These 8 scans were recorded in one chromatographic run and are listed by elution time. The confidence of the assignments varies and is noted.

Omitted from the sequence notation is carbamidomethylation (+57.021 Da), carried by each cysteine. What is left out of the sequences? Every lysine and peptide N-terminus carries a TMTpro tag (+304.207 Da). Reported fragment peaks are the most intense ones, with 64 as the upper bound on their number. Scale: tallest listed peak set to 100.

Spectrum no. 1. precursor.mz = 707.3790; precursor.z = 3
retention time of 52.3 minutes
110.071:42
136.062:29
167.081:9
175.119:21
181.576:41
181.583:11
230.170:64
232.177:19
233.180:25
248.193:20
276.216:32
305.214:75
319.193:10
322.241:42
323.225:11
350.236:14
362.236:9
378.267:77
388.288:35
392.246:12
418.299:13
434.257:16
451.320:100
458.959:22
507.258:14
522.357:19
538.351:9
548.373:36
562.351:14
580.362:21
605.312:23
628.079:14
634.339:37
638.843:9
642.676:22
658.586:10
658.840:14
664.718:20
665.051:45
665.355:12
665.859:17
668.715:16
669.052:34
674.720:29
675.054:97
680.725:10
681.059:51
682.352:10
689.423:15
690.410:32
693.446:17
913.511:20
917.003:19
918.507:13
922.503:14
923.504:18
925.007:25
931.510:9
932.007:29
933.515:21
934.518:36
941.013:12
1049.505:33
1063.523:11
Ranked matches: {"EEAIQRQST(+79.97)LEK": "low", "EEAIQRQS(+79.97)TLEK": "low"}
Taxon: Mus musculus
Explained peaks, assuming the first:
110.071:42 = none
136.062:29 = none
167.081:9 = none
175.119:21 = none
181.576:41 = none
181.583:11 = none
230.170:64 = none
232.177:19 = none
233.180:25 = none
248.193:20 = none
276.216:32 = none
305.214:75 = cleaved tag
319.193:10 = none
322.241:42 = none
323.225:11 = none
350.236:14 = none
362.236:9 = none
378.267:77 = none
388.288:35 = none
392.246:12 = none
418.299:13 = none
434.257:16 = b_1
451.320:100 = y_1
458.959:22 = none
507.258:14 = none
522.357:19 = none
538.351:9 = none
548.373:36 = none
562.351:14 = y_2-H2O
580.362:21 = y_2
605.312:23 = none
628.079:14 = none
634.339:37 = b_3
638.843:9 = none
642.676:22 = none
658.586:10 = none
658.840:14 = none
664.718:20 = none
665.051:45 = none
665.355:12 = b_9-H3PO4++
665.859:17 = b_9-H3PO4++ isotope
668.715:16 = none
669.052:34 = none
674.720:29 = precursor-H3PO4+++
675.054:97 = none
680.725:10 = none
681.059:51 = none
682.352:10 = none
689.423:15 = none
690.410:32 = none
693.446:17 = y_3
913.511:20 = none
917.003:19 = none
918.507:13 = none
922.503:14 = none
923.504:18 = none
925.007:25 = none
931.510:9 = none
932.007:29 = none
933.515:21 = none
934.518:36 = none
941.013:12 = none
1049.505:33 = none
1063.523:11 = none

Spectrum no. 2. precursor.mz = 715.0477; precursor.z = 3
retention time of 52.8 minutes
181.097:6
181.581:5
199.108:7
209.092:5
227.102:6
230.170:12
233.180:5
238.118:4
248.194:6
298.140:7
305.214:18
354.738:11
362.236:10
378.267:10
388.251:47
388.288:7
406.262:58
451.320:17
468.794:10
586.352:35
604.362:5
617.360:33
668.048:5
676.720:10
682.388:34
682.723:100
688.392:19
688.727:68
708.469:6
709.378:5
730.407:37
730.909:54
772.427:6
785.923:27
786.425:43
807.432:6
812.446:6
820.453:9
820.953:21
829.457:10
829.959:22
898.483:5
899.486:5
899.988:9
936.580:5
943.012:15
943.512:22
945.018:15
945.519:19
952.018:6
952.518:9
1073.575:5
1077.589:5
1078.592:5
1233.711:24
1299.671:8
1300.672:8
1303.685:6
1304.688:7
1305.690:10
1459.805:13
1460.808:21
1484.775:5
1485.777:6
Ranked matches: {"TPT(+79.97)PEPAEVETRK": "very high"}
Modified residues: phosphorylation on T3
Formula: C78[13C]14H154N19[15N]4O32P
Taxon: Mus musculus
Explained peaks:
181.097:6 = none
181.581:5 = none
199.108:7 = none
209.092:5 = none
227.102:6 = none
230.170:12 = none
233.180:5 = none
238.118:4 = none
248.194:6 = none
298.140:7 = internal EPA
305.214:18 = cleaved tag
354.738:11 = y_3++
362.236:10 = none
378.267:10 = a_1
388.251:47 = none
388.288:7 = none
406.262:58 = b_1
451.320:17 = y_1
468.794:10 = y_5++
586.352:35 = b_3-H3PO4
604.362:5 = none
617.360:33 = y_8++
668.048:5 = none
676.720:10 = none
682.388:34 = precursor-H3PO4+++
682.723:100 = none
688.392:19 = none
688.727:68 = none
708.469:6 = y_3
709.378:5 = precursor-NH3+++
730.407:37 = y_10++
730.909:54 = y_10++ isotope
772.427:6 = none
785.923:27 = none
786.425:43 = none
807.432:6 = none
812.446:6 = b_5-H3PO4
820.453:9 = y_12-H3PO4++
820.953:21 = none
829.457:10 = none
829.959:22 = none
898.483:5 = none
899.486:5 = none
899.988:9 = none
936.580:5 = y_5
943.012:15 = none
943.512:22 = none
945.018:15 = none
945.519:19 = none
952.018:6 = none
952.518:9 = none
1073.575:5 = none
1077.589:5 = none
1078.592:5 = none
1233.711:24 = y_8
1299.671:8 = none
1300.672:8 = none
1303.685:6 = none
1304.688:7 = none
1305.690:10 = none
1459.805:13 = y_10
1460.808:21 = y_10 isotope
1484.775:5 = none
1485.777:6 = none

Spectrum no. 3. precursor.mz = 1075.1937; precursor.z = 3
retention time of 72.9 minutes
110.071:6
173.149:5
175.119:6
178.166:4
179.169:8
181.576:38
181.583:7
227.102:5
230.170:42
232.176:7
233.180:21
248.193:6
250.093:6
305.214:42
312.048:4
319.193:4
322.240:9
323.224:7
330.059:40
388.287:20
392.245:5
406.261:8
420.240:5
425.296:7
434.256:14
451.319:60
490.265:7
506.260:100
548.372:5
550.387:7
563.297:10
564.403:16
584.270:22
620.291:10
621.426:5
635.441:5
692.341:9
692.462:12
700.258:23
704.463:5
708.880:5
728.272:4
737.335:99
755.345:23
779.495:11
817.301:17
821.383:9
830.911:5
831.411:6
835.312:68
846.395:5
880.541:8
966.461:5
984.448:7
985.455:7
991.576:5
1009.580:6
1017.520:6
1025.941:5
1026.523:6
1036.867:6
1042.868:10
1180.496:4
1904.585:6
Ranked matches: {"EEEEYKEDNSS(+79.97)SVETSGALK": "very low", "EEEEYKEDNS(+79.97)SSVETSGALK": "very low", "EEEEYKEDNSSS(+79.97)VETSGALK": "very low"}
Taxon: Mus musculus
Explained peaks, assuming the first:
110.071:6 = none
173.149:5 = none
175.119:6 = none
178.166:4 = none
179.169:8 = none
181.576:38 = none
181.583:7 = none
227.102:5 = none
230.170:42 = none
232.176:7 = none
233.180:21 = none
248.193:6 = none
250.093:6 = none
305.214:42 = cleaved tag
312.048:4 = none
319.193:4 = none
322.240:9 = none
323.224:7 = none
330.059:40 = none
388.287:20 = none
392.245:5 = none
406.261:8 = a_1
420.240:5 = none
425.296:7 = none
434.256:14 = b_1
451.319:60 = y_1
490.265:7 = none
506.260:100 = none
548.372:5 = none
550.387:7 = none
563.297:10 = b_2
564.403:16 = y_2
584.270:22 = none
620.291:10 = none
621.426:5 = none
635.441:5 = y_3
692.341:9 = b_3
692.462:12 = y_4
700.258:23 = none
704.463:5 = none
708.880:5 = b_6++
728.272:4 = none
737.335:99 = none
755.345:23 = none
779.495:11 = y_5
817.301:17 = none
821.383:9 = b_4
830.911:5 = b_8++
831.411:6 = b_8++ isotope
835.312:68 = none
846.395:5 = none
880.541:8 = y_6
966.461:5 = none
984.448:7 = b_5
985.455:7 = b_5 isotope
991.576:5 = y_7-H2O
1009.580:6 = y_7
1017.520:6 = none
1025.941:5 = none
1026.523:6 = none
1036.867:6 = none
1042.868:10 = none
1180.496:4 = none
1904.585:6 = none

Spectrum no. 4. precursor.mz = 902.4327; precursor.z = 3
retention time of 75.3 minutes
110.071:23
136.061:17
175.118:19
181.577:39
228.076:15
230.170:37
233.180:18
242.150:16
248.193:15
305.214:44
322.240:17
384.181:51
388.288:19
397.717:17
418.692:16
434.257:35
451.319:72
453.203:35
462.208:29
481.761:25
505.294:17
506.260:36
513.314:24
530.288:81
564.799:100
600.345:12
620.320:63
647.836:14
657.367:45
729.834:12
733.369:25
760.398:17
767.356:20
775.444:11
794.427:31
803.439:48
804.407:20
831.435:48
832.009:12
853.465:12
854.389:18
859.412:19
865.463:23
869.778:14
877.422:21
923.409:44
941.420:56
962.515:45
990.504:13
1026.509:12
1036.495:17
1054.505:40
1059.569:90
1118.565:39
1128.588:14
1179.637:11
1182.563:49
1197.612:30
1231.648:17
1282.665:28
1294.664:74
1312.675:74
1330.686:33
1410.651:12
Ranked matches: {"EADM(+15.99)SSIQIPSS(+79.97)PPAHGSPQLR": "very high"}
Modified residues: oxidation on M4 and phosphorylation on S12
Formula: C105[13C]7H183N30[15N]2O41PS
Taxon: Mus musculus
Explained peaks:
110.071:23 = H immonium
136.061:17 = none
175.118:19 = y_1
181.577:39 = none
228.076:15 = none
230.170:37 = none
233.180:18 = none
242.150:16 = internal IQ
248.193:15 = none
305.214:44 = cleaved tag
322.240:17 = none
384.181:51 = none
388.288:19 = none
397.717:17 = y_7++
418.692:16 = none
434.257:35 = b_1
451.319:72 = none
453.203:35 = none
462.208:29 = none
481.761:25 = y_9++
505.294:17 = b_2
506.260:36 = none
513.314:24 = y_4
530.288:81 = y_10++
564.799:100 = y_11-H3PO4++
600.345:12 = y_5
620.320:63 = b_3
647.836:14 = none
657.367:45 = y_6
729.834:12 = none
733.369:25 = none
760.398:17 = none
767.356:20 = b_4
775.444:11 = none
794.427:31 = y_7
803.439:48 = none
804.407:20 = none
831.435:48 = none
832.009:12 = none
853.465:12 = none
854.389:18 = b_5
859.412:19 = none
865.463:23 = y_8
869.778:14 = precursor-H3PO4+++
877.422:21 = b_6-CH4SO
923.409:44 = b_6-H2O
941.420:56 = b_6
962.515:45 = y_9
990.504:13 = b_7-CH4SO
1026.509:12 = a_7
1036.495:17 = b_7-H2O
1054.505:40 = b_7
1059.569:90 = y_10
1118.565:39 = b_8-CH4SO
1128.588:14 = y_11-H3PO4
1179.637:11 = none
1182.563:49 = b_8
1197.612:30 = none
1231.648:17 = b_9-CH4SO
1282.665:28 = none
1294.664:74 = none
1312.675:74 = y_13-H3PO4
1330.686:33 = none
1410.651:12 = y_13

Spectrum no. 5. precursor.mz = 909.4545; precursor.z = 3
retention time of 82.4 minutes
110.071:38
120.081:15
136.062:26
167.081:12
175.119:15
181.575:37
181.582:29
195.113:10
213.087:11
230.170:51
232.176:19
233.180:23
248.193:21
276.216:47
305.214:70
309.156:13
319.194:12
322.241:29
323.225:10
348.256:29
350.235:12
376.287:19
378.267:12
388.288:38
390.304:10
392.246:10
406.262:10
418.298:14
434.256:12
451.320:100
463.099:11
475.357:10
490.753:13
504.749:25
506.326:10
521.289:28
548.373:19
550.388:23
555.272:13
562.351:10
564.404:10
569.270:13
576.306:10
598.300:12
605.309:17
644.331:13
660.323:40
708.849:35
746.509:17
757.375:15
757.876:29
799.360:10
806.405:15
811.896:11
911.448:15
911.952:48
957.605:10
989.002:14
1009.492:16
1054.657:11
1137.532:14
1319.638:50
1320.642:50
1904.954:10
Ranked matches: {"SVSEDEGEVTSSIIEIES(+79.97)K": "low"}
Explained peaks:
110.071:38 = none
120.081:15 = none
136.062:26 = none
167.081:12 = none
175.119:15 = none
181.575:37 = none
181.582:29 = none
195.113:10 = none
213.087:11 = none
230.170:51 = none
232.176:19 = none
233.180:23 = none
248.193:21 = none
276.216:47 = none
305.214:70 = cleaved tag
309.156:13 = none
319.194:12 = none
322.241:29 = none
323.225:10 = none
348.256:29 = none
350.235:12 = none
376.287:19 = none
378.267:12 = none
388.288:38 = none
390.304:10 = none
392.246:10 = b_1
406.262:10 = none
418.298:14 = none
434.256:12 = none
451.320:100 = y_1
463.099:11 = none
475.357:10 = none
490.753:13 = none
504.749:25 = none
506.326:10 = none
521.289:28 = none
548.373:19 = none
550.388:23 = none
555.272:13 = none
562.351:10 = none
564.404:10 = none
569.270:13 = none
576.306:10 = none
598.300:12 = none
605.309:17 = none
644.331:13 = none
660.323:40 = none
708.849:35 = none
746.509:17 = none
757.375:15 = none
757.876:29 = none
799.360:10 = none
806.405:15 = none
811.896:11 = none
911.448:15 = none
911.952:48 = none
957.605:10 = none
989.002:14 = none
1009.492:16 = none
1054.657:11 = none
1137.532:14 = b_8
1319.638:50 = b_10-H2O
1320.642:50 = b_10-H2O isotope
1904.954:10 = y_14

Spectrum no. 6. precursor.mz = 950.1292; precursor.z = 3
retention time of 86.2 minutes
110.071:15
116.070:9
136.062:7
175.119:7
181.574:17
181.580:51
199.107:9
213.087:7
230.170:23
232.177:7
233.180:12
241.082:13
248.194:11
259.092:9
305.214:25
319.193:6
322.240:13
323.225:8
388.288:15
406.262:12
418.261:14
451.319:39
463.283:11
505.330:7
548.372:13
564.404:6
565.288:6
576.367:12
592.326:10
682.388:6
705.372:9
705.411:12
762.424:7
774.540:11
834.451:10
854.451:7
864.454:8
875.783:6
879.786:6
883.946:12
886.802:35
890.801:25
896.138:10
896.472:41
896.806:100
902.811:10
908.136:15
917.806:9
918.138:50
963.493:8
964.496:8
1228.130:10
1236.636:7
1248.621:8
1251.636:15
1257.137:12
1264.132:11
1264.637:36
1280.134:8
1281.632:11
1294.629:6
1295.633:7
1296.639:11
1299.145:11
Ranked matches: {"TGLEEETTEYSS(+79.97)IRRPLPAAM(+15.99)P": "very low", "TGLEEETTEYS(+79.97)SIRRPLPAAM(+15.99)P": "very low", "TGLEEETTEY(+79.97)SSIRRPLPAAM(+15.99)P": "very low", "TGLEEET(+79.97)TEYSSIRRPLPAAM(+15.99)P": "very low"}
Taxon: Mus musculus
Explained peaks, assuming the first:
110.071:15 = none
116.070:9 = y_1
136.062:7 = none
175.119:7 = none
181.574:17 = none
181.580:51 = none
199.107:9 = y_2-CH4SO
213.087:7 = none
230.170:23 = none
232.177:7 = none
233.180:12 = none
241.082:13 = none
248.194:11 = none
259.092:9 = none
305.214:25 = cleaved tag
319.193:6 = none
322.240:13 = none
323.225:8 = none
388.288:15 = none
406.262:12 = b_1
418.261:14 = none
451.319:39 = none
463.283:11 = b_2
505.330:7 = none
548.372:13 = a_3
564.404:6 = none
565.288:6 = none
576.367:12 = b_3
592.326:10 = none
682.388:6 = none
705.372:9 = none
705.411:12 = b_4
762.424:7 = none
774.540:11 = none
834.451:10 = b_5
854.451:7 = none
864.454:8 = none
875.783:6 = none
879.786:6 = none
883.946:12 = none
886.802:35 = none
890.801:25 = none
896.138:10 = none
896.472:41 = none
896.806:100 = none
902.811:10 = none
908.136:15 = none
917.806:9 = none
918.138:50 = none
963.493:8 = b_6
964.496:8 = b_6 isotope
1228.130:10 = none
1236.636:7 = none
1248.621:8 = none
1251.636:15 = none
1257.137:12 = none
1264.132:11 = none
1264.637:36 = none
1280.134:8 = none
1281.632:11 = none
1294.629:6 = b_9
1295.633:7 = b_9 isotope
1296.639:11 = none
1299.145:11 = none

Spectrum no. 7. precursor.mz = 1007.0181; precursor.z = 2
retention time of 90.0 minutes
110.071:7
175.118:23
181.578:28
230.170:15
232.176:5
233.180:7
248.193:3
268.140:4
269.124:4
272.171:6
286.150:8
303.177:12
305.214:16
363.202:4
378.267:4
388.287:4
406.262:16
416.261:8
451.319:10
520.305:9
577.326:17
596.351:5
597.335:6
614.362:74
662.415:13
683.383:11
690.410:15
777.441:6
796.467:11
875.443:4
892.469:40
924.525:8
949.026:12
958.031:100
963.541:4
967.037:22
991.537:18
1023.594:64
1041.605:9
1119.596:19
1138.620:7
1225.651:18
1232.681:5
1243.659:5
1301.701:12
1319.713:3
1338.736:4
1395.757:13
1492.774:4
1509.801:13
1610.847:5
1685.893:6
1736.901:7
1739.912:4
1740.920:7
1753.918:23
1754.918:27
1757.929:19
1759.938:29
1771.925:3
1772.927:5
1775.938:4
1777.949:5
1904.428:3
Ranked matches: {"TNGISDVQIS(+79.97)PTLQR": "very high"}
Modified residues: phosphorylation on S10
Formula: C76[13C]7H143N22[15N]2O31P
Taxon: Mus musculus
Explained peaks:
110.071:7 = none
175.118:23 = y_1
181.578:28 = none
230.170:15 = none
232.176:5 = none
233.180:7 = none
248.193:3 = none
268.140:4 = none
269.124:4 = none
272.171:6 = none
286.150:8 = y_2-NH3
303.177:12 = y_2
305.214:16 = cleaved tag
363.202:4 = none
378.267:4 = a_1
388.287:4 = none
406.262:16 = b_1
416.261:8 = y_3
451.319:10 = none
520.305:9 = b_2
577.326:17 = b_3
596.351:5 = y_5-H2O
597.335:6 = y_5-NH3
614.362:74 = y_5
662.415:13 = a_4
683.383:11 = y_6-H3PO4
690.410:15 = b_4
777.441:6 = b_5
796.467:11 = y_7-H3PO4
875.443:4 = b_6-NH3
892.469:40 = b_6
924.525:8 = y_8-H3PO4
949.026:12 = none
958.031:100 = precursor-H3PO4++
963.541:4 = a_7
967.037:22 = none
991.537:18 = b_7
1023.594:64 = y_9-H3PO4
1041.605:9 = none
1119.596:19 = b_8
1138.620:7 = y_10-H3PO4
1225.651:18 = y_11-H3PO4
1232.681:5 = b_9
1243.659:5 = none
1301.701:12 = b_10-H3PO4
1319.713:3 = none
1338.736:4 = y_12-H3PO4
1395.757:13 = y_13-H3PO4
1492.774:4 = none
1509.801:13 = y_14-H3PO4
1610.847:5 = none
1685.893:6 = none
1736.901:7 = none
1739.912:4 = none
1740.920:7 = none
1753.918:23 = none
1754.918:27 = none
1757.929:19 = none
1759.938:29 = none
1771.925:3 = none
1772.927:5 = none
1775.938:4 = none
1777.949:5 = none
1904.428:3 = none

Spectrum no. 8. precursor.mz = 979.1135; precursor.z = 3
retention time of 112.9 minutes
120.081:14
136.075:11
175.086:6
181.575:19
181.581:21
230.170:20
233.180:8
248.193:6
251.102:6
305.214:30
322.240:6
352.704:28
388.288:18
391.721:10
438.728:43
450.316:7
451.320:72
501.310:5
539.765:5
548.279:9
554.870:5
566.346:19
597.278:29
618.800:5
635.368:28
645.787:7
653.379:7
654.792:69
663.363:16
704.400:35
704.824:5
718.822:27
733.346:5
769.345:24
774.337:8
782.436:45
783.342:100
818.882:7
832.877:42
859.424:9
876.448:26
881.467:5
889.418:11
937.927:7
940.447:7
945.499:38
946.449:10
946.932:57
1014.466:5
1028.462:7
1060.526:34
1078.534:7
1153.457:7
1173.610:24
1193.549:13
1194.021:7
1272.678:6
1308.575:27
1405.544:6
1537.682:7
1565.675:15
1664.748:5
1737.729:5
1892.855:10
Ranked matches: {"LGDS(+79.97)GEAFFVQELDSDEEDVPPR": "low", "DQYCFECDCIRCQTQDK picked at isotope +1": "very low"}
Explained peaks, assuming the first:
120.081:14 = F immonium
136.075:11 = none
175.086:6 = none
181.575:19 = none
181.581:21 = none
230.170:20 = none
233.180:8 = none
248.193:6 = none
251.102:6 = none
305.214:30 = cleaved tag
322.240:6 = none
352.704:28 = none
388.288:18 = none
391.721:10 = none
438.728:43 = none
450.316:7 = none
451.320:72 = none
501.310:5 = none
539.765:5 = none
548.279:9 = none
554.870:5 = none
566.346:19 = none
597.278:29 = none
618.800:5 = none
635.368:28 = none
645.787:7 = none
653.379:7 = none
654.792:69 = none
663.363:16 = none
704.400:35 = none
704.824:5 = none
718.822:27 = none
733.346:5 = none
769.345:24 = none
774.337:8 = none
782.436:45 = none
783.342:100 = none
818.882:7 = none
832.877:42 = none
859.424:9 = none
876.448:26 = none
881.467:5 = none
889.418:11 = none
937.927:7 = none
940.447:7 = none
945.499:38 = none
946.449:10 = precursor-H3PO4+++
946.932:57 = none
1014.466:5 = b_7
1028.462:7 = none
1060.526:34 = none
1078.534:7 = none
1153.457:7 = none
1173.610:24 = none
1193.549:13 = none
1194.021:7 = none
1272.678:6 = none
1308.575:27 = b_9
1405.544:6 = none
1537.682:7 = none
1565.675:15 = none
1664.748:5 = b_12
1737.729:5 = none
1892.855:10 = b_14

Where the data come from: The biological source of the sample is Mus musculus. Sample details: material: bone marrow-derived macrophages. Cleaved with trypsin. The spectra come from Orbitrap Eclipse, and fragmentation was by HCD.